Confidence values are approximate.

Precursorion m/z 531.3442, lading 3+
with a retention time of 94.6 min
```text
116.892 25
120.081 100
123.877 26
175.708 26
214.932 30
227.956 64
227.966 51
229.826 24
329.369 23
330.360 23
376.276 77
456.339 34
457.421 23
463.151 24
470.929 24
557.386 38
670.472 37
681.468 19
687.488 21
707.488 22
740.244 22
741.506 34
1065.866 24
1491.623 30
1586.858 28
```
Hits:
1. (tmt)-LLTIAFNTLK(tmt) (prob. 99%)
Chemical formula: C70[13C]8H132N14[15N]2O18
Calculated mass: 1591.0115 Da
Error: -0.4 ppm
Cleavages seen: 5 of 9
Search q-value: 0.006
Precursor neutral mass: 1591.011 Da
Annotated peaks:
```text
116.892 25 <?>
120.081 100 <imm(F)>
123.877 26 <?>
175.708 26 <?>
214.932 30 <?>
227.956 64 <?>
227.966 51 <?>
229.826 24 <?>
329.369 23 <?>
330.360 23 <?>
376.276 77 <y1>
456.339 34 <b2>
457.421 23 <?>
463.151 24 <?>
470.929 24 <?>
557.386 38 <b3>
670.472 37 <b4>
681.468 19 <?>
687.488 21 <?>
707.488 22 <?>
740.244 22 <?>
741.506 34 <b5>
1065.866 24 <?>
1491.623 30 <?>
1586.858 28 <?>
```

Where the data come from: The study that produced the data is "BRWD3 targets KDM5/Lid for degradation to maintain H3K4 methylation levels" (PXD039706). The origin of the sample is Drosophila melanogaster. Experimental condition: material: embryos; time: 18-24 h after egg laying; extract: anti-HA immunoprecipitation; mixed conditions: BRWD3-HA IP and Oregon-R control IP, 3 replicates each. Digestion protease: trypsin. Fragmentation by HCD; spectra measured on Orbitrap Fusion.